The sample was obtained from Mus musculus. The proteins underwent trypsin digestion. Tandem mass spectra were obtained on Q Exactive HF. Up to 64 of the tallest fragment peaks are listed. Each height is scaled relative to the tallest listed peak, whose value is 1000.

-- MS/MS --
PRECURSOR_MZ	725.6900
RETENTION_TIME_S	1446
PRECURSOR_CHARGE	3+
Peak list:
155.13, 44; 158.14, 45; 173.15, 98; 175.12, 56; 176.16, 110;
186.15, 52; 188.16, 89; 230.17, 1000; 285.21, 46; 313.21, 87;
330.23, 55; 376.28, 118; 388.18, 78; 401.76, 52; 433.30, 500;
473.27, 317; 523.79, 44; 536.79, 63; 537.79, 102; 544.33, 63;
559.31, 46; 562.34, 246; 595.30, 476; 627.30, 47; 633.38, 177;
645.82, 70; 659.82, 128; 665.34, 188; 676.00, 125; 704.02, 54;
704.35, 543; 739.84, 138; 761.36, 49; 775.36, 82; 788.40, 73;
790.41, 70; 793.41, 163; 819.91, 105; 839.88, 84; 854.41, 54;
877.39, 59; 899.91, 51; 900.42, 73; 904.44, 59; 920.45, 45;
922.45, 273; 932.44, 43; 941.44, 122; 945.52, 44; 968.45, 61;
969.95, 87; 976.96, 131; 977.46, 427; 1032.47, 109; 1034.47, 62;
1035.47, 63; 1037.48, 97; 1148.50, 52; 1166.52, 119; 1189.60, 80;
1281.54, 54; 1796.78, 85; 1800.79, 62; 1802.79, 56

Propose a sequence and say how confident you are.
[+229.1629]-M[+15.9949]C[+57.0215]K[+229.1629]DEDEC[+57.0215]AEGK[+229.1629] [high, 90%]

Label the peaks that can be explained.
230.17,intact tag
704.35,p-CH4SO+++
433.30,y2
922.45,y6
562.34,y3
633.38,y4
793.41,y5
1166.52,y8
376.28,y1
819.91,y10++
1037.48,y7
1189.60,b6-CH4SO
544.33,y3-H2O
904.44,y6-H2O
1281.54,y9
1148.50,y8-H2O
627.30,b6++
945.52,b4-CH4SO

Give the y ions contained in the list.
y1, y2, y3, y4, y5, y6, y7, y8, y9 and y10.

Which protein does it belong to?
Fibrillin-1 (Fbn1, Q61554), residues 2246 to 2257.

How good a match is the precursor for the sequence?
From the calculated m/z, 725.6827, an error of +10.1 ppm follows.